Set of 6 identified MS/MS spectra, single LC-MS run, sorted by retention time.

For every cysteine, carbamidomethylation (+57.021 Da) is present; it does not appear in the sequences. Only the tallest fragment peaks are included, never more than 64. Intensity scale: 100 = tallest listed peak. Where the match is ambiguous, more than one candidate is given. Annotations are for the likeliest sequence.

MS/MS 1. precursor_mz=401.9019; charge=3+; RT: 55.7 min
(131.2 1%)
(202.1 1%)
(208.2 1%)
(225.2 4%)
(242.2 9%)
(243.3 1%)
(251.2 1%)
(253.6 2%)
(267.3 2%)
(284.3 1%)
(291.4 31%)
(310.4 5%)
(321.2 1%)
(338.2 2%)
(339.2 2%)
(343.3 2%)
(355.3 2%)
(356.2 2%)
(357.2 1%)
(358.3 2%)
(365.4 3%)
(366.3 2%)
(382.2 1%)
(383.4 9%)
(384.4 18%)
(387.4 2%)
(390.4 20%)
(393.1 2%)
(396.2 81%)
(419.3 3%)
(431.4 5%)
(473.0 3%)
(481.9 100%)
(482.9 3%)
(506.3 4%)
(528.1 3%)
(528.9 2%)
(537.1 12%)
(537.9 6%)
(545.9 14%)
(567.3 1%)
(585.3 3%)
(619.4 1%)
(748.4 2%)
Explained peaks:
y4 419.3
y5 +S 506.3
y5++ 253.6
y6 +L 619.4
y6++ 310.4
y8++ +LE 431.4
y9++ +T 481.9
y10++ +Q 545.9
b2 +LQ 242.2
b5 +TLE 585.3
y9-H2O++ 473.0
y10-H2O++ 537.1
b2-NH3 225.2
b7-H2O++ 384.4
precursor-H2O+++ 396.2
Rank 1: LQTLELSSGKK
How sure: 99%
Other candidates: nothing close

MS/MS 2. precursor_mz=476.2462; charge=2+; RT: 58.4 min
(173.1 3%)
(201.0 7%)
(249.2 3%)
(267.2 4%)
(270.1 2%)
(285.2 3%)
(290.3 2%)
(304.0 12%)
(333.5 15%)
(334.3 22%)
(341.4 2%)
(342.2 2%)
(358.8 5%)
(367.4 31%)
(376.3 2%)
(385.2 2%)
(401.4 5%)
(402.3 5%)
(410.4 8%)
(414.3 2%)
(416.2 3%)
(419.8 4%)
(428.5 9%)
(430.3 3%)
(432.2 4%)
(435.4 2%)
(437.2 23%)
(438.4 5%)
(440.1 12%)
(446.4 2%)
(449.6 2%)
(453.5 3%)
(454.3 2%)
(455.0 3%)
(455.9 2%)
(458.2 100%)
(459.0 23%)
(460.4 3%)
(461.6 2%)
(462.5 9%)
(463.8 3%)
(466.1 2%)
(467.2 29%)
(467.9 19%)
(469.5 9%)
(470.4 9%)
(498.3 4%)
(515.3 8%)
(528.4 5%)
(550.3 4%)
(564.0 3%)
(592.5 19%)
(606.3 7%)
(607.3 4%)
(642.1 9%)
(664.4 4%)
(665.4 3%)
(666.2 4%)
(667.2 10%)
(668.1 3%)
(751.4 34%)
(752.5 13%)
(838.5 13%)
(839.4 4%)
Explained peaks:
y2 +DR 290.3
y3 +F 437.2
y4 +I 550.3
y5 +N 664.4
y6 +S 751.4
y7 +S 838.5
b2 +IS 201.0
b5 +SNI 515.3
y6-H2O++ 367.4
b3-H2O 270.1
b4-NH3 385.2
b5-NH3 498.3
a2 173.1
precursor-H2O++ 467.2
y3 isotope 438.4
y6 isotope 752.5
y7 isotope 839.4
Rank 1: ISSNIFDR
How sure: 99%
Other candidates: nothing close

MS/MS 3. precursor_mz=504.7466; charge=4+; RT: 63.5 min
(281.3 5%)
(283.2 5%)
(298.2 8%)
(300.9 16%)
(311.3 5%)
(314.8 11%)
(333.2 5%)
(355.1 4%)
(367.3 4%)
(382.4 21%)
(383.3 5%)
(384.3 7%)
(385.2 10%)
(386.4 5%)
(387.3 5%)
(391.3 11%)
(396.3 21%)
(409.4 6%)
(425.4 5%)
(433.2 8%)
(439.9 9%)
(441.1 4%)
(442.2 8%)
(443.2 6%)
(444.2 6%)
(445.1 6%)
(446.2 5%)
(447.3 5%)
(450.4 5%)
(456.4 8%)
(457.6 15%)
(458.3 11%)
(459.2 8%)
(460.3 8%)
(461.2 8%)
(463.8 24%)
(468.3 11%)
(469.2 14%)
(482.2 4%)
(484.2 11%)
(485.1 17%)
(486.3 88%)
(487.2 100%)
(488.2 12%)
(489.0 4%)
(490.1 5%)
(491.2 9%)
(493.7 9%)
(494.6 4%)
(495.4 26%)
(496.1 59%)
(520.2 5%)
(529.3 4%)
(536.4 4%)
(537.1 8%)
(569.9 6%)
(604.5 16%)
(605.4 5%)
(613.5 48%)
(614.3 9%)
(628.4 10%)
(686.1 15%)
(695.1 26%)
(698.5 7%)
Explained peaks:
y3 +SER 391.3
y4 +E 520.2
y10++ 613.5
y11++ +Y 695.1
b5 529.3
b6 +V 628.4
b6++ 314.8
b7++ +Y 396.3
b8++ +S 439.9
Rank 1: GERGEVYSEKLFTESER
How sure: 99%
Other candidates: nothing close

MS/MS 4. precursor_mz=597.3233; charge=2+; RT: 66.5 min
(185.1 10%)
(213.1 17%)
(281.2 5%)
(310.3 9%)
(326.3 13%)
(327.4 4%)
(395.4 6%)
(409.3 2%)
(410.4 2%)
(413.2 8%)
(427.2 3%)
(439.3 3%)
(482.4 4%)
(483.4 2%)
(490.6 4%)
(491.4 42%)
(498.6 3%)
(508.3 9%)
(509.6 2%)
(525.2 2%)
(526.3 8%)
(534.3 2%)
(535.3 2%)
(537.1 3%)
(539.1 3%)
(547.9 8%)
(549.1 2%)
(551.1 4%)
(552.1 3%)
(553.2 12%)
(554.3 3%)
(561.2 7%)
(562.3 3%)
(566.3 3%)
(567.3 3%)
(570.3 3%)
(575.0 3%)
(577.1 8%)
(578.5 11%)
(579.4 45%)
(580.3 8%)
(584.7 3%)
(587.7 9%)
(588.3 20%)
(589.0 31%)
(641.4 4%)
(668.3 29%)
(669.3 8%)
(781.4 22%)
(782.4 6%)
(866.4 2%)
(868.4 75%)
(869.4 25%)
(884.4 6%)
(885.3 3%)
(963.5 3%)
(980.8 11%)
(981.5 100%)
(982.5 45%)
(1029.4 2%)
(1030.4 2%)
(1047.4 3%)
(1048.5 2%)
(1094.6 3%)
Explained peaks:
y2 +YK 310.3
y3 +E 439.3
y4 +N 553.2
y5 +D 668.3
y6 +L 781.4
y7 +S 868.4
y8 +L 981.5
y8++ 491.4
y9 +L 1094.6
y9++ 547.9
b2 +VL 213.1
b3 +L 326.3
b4 +S 413.2
b5 +L 526.3
b6 +D 641.4
b8 +NE 884.4
b9 +Y 1047.4
y4-H2O 535.3
y8-H2O 963.5
b4-H2O 395.4
b5-H2O 508.3
b8-H2O 866.4
a2 185.1
precursor-H2O++ 588.3
y4 isotope 554.3
y5 isotope 669.3
y6 isotope 782.4
y7 isotope 869.4
b8 isotope 885.3
y8 isotope 982.5
b9 isotope 1048.5
Rank 1: VLLSLDNEYK
How sure: 99%
Other candidates: nothing close

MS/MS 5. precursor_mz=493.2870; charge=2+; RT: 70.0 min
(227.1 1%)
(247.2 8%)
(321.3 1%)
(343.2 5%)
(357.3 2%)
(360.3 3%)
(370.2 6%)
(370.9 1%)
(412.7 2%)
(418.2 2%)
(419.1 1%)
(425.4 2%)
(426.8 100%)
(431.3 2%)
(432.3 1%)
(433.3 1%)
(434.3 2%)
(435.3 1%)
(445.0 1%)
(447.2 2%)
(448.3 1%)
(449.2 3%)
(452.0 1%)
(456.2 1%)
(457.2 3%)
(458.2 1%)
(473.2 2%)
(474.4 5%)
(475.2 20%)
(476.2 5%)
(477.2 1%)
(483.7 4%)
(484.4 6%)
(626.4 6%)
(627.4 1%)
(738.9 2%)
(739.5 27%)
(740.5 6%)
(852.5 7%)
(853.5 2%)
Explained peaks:
y2 +LD 247.2
y3 +I 360.3
b5 626.4
b6 +I 739.5
b7 +L 852.5
b7++ 426.8
y3-NH3 343.2
precursor-H2O++ 484.4
b5 isotope 627.4
b6 isotope 740.5
b7 isotope 853.5
Rank 1: RVQLEILD
How sure: 90%
Other candidates: nothing close

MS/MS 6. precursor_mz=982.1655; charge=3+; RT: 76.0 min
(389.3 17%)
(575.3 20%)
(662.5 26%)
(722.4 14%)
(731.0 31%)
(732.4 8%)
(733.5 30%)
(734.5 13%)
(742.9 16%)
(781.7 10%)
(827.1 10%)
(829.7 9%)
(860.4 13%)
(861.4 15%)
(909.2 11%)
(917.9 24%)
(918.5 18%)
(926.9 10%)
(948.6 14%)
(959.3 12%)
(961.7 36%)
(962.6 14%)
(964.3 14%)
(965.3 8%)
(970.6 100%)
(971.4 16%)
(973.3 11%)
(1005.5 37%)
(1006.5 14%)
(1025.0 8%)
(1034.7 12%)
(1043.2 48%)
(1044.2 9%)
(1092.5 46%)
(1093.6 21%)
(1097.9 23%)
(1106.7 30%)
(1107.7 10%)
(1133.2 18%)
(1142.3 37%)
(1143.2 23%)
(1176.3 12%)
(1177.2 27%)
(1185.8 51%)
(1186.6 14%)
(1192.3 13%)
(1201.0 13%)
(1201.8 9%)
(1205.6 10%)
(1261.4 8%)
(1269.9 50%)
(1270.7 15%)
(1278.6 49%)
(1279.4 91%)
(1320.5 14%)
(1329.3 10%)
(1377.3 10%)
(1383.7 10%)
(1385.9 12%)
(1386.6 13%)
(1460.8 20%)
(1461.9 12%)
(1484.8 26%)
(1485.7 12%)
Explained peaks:
y3 +TLR 389.3
y4 +W 575.3
y5 +S 662.5
y6 +A 733.5
y8 +SQ 948.6
y9 +G 1005.5
y10 +S 1092.5
y11 +L 1205.6
y14 +PAS 1460.8
y14++ 731.0
y15++ +T 781.7
y18++ +KIN 959.3
y20++ +PA 1043.2
y26++ 1386.6
b7 732.4
b8 +Q 860.4
b13 1383.7
b14 +T 1484.8
b14++ 742.9
b16++ +PA 827.1
b18++ +SL 926.9
b19++ +S 970.6
b22++ +GSQ 1106.7
b23++ +A 1142.3
b24++ +S 1185.8
b25++ +W 1278.6
b26++ +T 1329.3
b27++ +L 1385.9
y23-H2O++ 1192.3
b19-H2O++ 961.7
b23-H2O++ 1133.2
y7 or b17-H2O++ 861.4
y6 isotope 734.5
y9 isotope 1006.5
y10 isotope 1093.6
y14 isotope 1461.9
b14 isotope 1485.7
Rank 1: TAEELGMQPAKINTPASLSGSQASWTLR
How sure: 99%
Other candidates: nothing close

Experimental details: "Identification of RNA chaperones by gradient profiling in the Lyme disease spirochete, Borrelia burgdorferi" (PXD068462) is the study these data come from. Organism: Borreliella burgdorferi. Sample details: run type: fraction series; strain: B31-5A4; material: cell lysate; medium: BSK-II medium; extract: glycerol gradient 10-40% fraction; fraction: fraction 3. Proteolysis was carried out with trypsin. Measured on LTQ Orbitrap Velos (CID). Low-resolution MS/MS; allow 0.5 m/z on fragment masses.